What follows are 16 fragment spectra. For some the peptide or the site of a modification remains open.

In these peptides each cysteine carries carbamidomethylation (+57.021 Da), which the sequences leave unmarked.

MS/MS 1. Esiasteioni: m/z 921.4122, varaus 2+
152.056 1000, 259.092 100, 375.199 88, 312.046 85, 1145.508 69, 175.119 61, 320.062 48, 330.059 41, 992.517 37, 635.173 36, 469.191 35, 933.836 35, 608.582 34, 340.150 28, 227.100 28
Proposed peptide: [Gln->pyro-Glu]-QVEEVEDENNQAVAER, probability 90%
Elemental formula: C74H116N22O33
Theoretical neutral mass: 1840.8075 Da
Intensity explained: 16%
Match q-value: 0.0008
Stretches of unproven order: Q1-E3, V5-E6, D7-V13, A14-E15
Annotation:
- 375.199: y3
- 1145.508: y10
- 175.119: y1
- 469.191: b4
- 340.150: b3

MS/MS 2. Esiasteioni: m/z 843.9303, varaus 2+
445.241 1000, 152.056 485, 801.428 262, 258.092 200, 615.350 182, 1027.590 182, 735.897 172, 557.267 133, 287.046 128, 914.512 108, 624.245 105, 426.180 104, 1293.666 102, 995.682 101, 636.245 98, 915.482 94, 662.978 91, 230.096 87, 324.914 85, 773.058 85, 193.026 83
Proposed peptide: ESPCSVLIWGLPGSGK, probability 90%
Elemental formula: C75H119N19O23S
Theoretical neutral mass: 1685.8447 Da
Intensity explained: 56%
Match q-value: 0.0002
Stretches of unproven order: E1-S2, P3-V6, G10-L11, P12-K16
Annotation:
- 445.241: y5
- 801.428: y8
- 258.092: internal PC
- 615.350: y7
- 1027.590: y10
- 735.897: y14²⁺
- 914.512: y9
- 230.096: internal PC-CO

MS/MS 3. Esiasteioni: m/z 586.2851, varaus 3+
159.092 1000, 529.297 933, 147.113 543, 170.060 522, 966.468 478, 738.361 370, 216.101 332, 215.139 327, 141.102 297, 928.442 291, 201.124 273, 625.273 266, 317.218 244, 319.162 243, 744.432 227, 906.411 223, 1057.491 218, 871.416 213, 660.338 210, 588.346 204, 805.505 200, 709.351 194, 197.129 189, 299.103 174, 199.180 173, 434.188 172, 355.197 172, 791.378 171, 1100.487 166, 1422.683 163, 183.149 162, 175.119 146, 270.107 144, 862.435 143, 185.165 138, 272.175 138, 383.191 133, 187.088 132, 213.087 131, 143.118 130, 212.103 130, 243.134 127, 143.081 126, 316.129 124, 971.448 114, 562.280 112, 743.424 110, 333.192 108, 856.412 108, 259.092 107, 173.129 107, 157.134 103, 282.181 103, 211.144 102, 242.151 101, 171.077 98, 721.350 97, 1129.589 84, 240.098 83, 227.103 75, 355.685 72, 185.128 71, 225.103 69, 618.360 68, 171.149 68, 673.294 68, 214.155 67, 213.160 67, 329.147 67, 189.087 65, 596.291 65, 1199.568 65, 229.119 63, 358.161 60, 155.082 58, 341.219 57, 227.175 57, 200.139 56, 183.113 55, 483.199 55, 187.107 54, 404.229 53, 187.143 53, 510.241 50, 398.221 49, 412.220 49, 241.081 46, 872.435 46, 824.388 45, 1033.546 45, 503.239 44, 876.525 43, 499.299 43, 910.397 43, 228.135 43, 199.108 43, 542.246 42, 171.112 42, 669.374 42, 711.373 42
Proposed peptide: AAVMHDILDMMPDGIK, probability 99%
Elemental formula: C75H125N19O23S3
Theoretical neutral mass: 1755.8358 Da
Intensity explained: 27%
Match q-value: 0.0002
Stretches of unproven order: M4-D6, P12-D13, G14-I15
Annotation:
- 529.297: y5
- 147.113: y1
- 966.468: b9
- 738.361: b7
- 625.273: b6
- 317.218: y3
- 906.411: y8
- 660.338: y6
- 791.378: y7
- 270.107: internal PDG
- 383.191: internal PDGI
- 143.081: b2
- 242.151: b3
- 214.155: a3
- 483.199: internal VMHD

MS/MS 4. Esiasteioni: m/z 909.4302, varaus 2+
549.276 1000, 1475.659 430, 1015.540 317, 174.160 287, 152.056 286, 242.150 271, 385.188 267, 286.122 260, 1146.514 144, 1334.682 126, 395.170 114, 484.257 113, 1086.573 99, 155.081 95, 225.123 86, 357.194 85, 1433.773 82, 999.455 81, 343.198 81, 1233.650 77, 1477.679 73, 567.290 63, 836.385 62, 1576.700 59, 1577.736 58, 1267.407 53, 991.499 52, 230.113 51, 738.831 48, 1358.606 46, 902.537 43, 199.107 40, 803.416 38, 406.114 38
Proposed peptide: IQTPTMFYTADPYNR, probability 90%
Elemental formula: C82H120N20O25S
Theoretical neutral mass: 1816.8454 Da
Intensity explained: 46%
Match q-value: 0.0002
Stretches of unproven order: I1-Q2, P4-M6, T9-D11, P12-R15
Annotation:
- 549.276: y4
- 1475.659: y12
- 242.150: b2
- 1146.514: y9
- 225.123: b2-NH3
- 999.455: y8
- 343.198: b3
- 836.385: y7
- 1576.700: y13
- 230.113: internal QT
- 199.107: internal TP

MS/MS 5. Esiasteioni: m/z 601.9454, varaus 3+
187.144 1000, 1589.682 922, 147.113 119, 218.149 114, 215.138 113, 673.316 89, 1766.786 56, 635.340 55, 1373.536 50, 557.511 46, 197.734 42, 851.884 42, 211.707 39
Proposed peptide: TIDENRYEMDTFAAK, probability 90%
Elemental formula: C77H118N20O28S
Theoretical neutral mass: 1802.8145 Da
Intensity explained: 89%
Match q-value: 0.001
Stretches of unproven order: D3-E4, N5-A13
Annotation:
- 187.144: a2
- 1589.682: y13
- 147.113: y1
- 218.149: y2
- 215.138: b2
- 673.316: y11²⁺
- 851.884: y14²⁺

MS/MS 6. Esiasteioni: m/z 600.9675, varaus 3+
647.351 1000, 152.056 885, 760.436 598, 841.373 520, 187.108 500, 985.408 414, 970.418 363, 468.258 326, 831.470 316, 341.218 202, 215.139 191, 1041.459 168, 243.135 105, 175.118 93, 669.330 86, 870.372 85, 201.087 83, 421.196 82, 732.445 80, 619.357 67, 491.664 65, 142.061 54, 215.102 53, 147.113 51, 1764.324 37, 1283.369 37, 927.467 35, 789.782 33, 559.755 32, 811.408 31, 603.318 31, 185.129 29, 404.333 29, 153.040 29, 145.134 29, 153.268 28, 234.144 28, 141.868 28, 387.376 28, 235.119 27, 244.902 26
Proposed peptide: REITFLAEGDSNPHSK, probability 99%
Elemental formula: C77H121N23O27
Theoretical neutral mass: 1799.8802 Da
Intensity explained: 60%
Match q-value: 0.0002
Stretches of unproven order: R1-F5, G9-D10, S11-N12, P13-H14
Annotation:
- 647.351: b5
- 760.436: b6
- 841.373: y8
- 970.418: y9
- 468.258: y4
- 831.470: b7
- 215.139: internal IT
- 1041.459: y10
- 243.135: internal EI
- 669.330: y6
- 201.087: internal AE
- 421.196: y8²⁺
- 732.445: a6
- 619.357: a5
- 147.113: y1
- 185.129: internal LA
- 234.144: y2
- 235.119: internal PH

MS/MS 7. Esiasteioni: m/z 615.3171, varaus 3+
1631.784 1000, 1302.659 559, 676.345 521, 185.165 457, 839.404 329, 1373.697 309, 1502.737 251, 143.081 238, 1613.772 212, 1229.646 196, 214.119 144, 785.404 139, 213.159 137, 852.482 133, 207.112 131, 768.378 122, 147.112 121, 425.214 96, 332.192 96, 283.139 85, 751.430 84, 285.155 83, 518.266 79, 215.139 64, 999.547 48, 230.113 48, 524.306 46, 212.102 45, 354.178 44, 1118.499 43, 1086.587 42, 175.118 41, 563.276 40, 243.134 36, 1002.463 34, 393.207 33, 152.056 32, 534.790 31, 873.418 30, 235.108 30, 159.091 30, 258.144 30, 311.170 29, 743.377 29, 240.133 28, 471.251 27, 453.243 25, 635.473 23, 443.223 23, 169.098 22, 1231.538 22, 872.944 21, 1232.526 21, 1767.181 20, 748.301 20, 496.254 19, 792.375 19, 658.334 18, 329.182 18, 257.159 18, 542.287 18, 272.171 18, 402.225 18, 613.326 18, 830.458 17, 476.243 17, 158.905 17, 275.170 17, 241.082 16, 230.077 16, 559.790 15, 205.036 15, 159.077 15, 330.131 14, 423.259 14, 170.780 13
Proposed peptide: VIEEAPSSFVPPEMRR, probability 99%
Elemental formula: C81H130N22O25S
Theoretical neutral mass: 1842.9298 Da
Intensity explained: 52%
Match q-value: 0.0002
Stretches of unproven order: P6-S7, S8-V10, P11-R15
Annotation:
- 1631.784: y14
- 1302.659: y11
- 185.165: a2
- 1373.697: y12
- 1502.737: y13
- 1613.772: y14-H2O
- 785.404: y6
- 213.159: b2
- 207.112: internal SF-CO
- 768.378: y6-NH3
- 215.139: internal IE-CO
- 175.118: y1
- 243.134: internal IE
- 393.207: y6²⁺
- 235.108: internal SF
- 169.098: internal AP
- 872.944: y15²⁺
- 542.287: b5
- 559.790: y9²⁺
- 330.131: internal EEA

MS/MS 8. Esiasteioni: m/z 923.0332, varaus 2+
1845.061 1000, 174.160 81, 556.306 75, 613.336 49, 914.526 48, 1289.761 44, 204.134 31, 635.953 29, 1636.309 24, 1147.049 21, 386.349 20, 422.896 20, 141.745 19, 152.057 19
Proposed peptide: [Gln->pyro-Glu]-QVLTRPLSLIQGPPGTGK, probability 60%
Annotation:
- 1845.061: prec
- 556.306: y6
- 613.336: y7
- 914.526: prec-NH3²⁺
- 1289.761: b12
- 204.134: y2

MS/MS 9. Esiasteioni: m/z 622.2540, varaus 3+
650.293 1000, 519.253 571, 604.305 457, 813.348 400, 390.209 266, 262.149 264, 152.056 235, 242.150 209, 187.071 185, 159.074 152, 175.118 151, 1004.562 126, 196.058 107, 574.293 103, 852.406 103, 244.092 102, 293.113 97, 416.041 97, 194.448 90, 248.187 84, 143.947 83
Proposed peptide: DAYEQAMNEYMESQR, probability 90%
Elemental formula: C76H113N21O30S2
Theoretical neutral mass: 1863.7404 Da
Intensity explained: 60%
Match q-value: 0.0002
Stretches of unproven order: D1-A2, Y3-E9, S13-Q14
Annotation:
- 650.293: y5
- 519.253: y4
- 813.348: y6
- 390.209: y3
- 187.071: b2
- 159.074: a2
- 175.118: y1
- 244.092: internal NE
- 293.113: internal YE

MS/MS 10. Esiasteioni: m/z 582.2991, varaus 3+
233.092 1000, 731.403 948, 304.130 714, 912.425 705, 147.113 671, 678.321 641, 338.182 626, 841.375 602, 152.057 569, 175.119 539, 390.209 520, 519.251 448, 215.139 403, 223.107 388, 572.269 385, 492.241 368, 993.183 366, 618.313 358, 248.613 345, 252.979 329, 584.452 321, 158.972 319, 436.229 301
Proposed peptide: TQNEVLNSQLVESQR, probability 90%
Elemental formula: C71H121N23O28
Theoretical neutral mass: 1743.8751 Da
Intensity explained: 24%
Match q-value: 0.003
Stretches of unproven order: T1-V5, L6-Q9, L10-V11, S13-Q14
Annotation:
- 731.403: y6
- 175.119: y1
- 390.209: y3
- 519.251: y4
- 572.269: b5

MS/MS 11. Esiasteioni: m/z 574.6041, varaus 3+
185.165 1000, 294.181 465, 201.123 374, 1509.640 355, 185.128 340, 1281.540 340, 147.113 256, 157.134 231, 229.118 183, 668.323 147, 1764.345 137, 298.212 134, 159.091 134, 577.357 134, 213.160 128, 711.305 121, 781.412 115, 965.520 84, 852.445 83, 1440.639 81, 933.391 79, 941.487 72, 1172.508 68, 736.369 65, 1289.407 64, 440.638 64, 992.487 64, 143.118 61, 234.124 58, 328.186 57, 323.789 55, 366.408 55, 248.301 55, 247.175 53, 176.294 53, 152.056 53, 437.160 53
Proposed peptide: VLDLSNFHEDEEFK, probability 90%
Elemental formula: C77H112N18O27
Theoretical neutral mass: 1720.7944 Da
Intensity explained: 55%
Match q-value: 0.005
Stretches of unproven order: V1-L2, S5-F7, H8-E12
Annotation:
- 185.165: a2
- 294.181: y2
- 201.123: internal LS
- 1509.640: y12
- 1281.540: y10
- 147.113: y1
- 229.118: internal LD
- 213.160: b2
- 933.391: y7
- 328.186: b3

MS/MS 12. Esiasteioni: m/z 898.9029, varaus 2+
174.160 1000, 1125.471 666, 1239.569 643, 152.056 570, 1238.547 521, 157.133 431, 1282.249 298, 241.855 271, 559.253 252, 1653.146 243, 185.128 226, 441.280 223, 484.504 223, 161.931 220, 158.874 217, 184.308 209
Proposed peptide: ALENMIENTDDEFQK, probability 60%
Annotation:
- 1125.471: y9
- 1238.547: y10
- 157.133: a2
- 559.253: b5
- 185.128: b2

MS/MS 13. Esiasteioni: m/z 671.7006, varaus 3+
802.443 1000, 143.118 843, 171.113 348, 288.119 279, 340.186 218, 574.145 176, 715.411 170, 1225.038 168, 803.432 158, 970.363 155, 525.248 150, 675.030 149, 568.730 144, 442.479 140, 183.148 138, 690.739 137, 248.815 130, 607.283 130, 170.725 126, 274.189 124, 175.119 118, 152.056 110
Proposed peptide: GISEAITPLESLSAEQLVR, probability 90%
Elemental formula: C87H149N23O31
Theoretical neutral mass: 2012.0790 Da
Intensity explained: 61%
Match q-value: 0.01
Stretches of unproven order: G1-I2, S3-L12, A14-L17
Annotation:
- 802.443: y7
- 143.118: a2
- 171.113: b2
- 288.119: internal SEA
- 340.186: internal PLE
- 715.411: y6
- 274.189: y2
- 175.119: y1

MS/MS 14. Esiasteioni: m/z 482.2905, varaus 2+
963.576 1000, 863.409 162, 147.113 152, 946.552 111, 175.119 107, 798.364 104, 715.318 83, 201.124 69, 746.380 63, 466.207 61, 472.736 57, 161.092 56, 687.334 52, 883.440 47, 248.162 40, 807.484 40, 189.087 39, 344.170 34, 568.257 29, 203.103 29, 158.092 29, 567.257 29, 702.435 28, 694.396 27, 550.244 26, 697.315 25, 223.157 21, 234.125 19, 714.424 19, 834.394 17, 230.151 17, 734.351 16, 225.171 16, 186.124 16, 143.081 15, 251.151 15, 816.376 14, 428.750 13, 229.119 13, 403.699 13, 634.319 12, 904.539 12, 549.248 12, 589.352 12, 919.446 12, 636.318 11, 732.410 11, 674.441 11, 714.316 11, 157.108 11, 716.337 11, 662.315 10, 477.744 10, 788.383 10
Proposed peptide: RIVYGISR, probability 90%
Elemental formula: C43H74N14O11
Theoretical neutral mass: 962.5661 Da
Intensity explained: 9%
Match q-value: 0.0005
Stretches of unproven order: V3-G5
Annotation:
- 175.119: y1
- 807.484: y7
- 158.092: y1-NH3
- 702.435: b6
- 694.396: y6
- 589.352: b5
- 674.441: a6
- 157.108: y1-H2O

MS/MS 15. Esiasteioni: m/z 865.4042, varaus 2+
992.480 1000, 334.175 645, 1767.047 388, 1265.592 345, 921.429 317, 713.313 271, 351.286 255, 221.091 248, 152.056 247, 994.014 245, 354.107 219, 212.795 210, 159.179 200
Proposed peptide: GYLMSWADELQNFR, probability 90%
Elemental formula: C78H112N20O23S
Theoretical neutral mass: 1728.7930 Da
Intensity explained: 56%
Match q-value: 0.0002
Stretches of unproven order: G1-Y2, S5-W6, D8-R14
Annotation:
- 992.480: y8
- 334.175: b3
- 1265.592: y10
- 921.429: y7
- 221.091: b2

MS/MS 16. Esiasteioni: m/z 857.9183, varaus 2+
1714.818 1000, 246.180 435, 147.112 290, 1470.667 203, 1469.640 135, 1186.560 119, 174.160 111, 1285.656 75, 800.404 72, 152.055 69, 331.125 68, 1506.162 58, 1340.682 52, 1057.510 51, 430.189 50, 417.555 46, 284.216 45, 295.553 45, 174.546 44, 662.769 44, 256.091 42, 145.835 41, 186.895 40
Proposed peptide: DGTGVVEFTRYEDVK, probability 90%
Elemental formula: C75H115N19O27
Theoretical neutral mass: 1713.8210 Da
Intensity explained: 73%
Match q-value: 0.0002
Stretches of unproven order: G2-G4, E7-D13
Annotation:
- 1714.818: prec
- 246.180: y2
- 147.112: y1
- 1469.640: b13
- 1186.560: y9
- 1285.656: y10
- 800.404: y14²⁺
- 331.125: b4
- 430.189: b5
- 256.091: b3-H2O

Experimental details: Derived from Caenorhabditis elegans. Protease for the digest: trypsin. Tandem mass spectra were obtained on Q Exactive. The software merged each recognised isotope cluster into one peak at charge 1.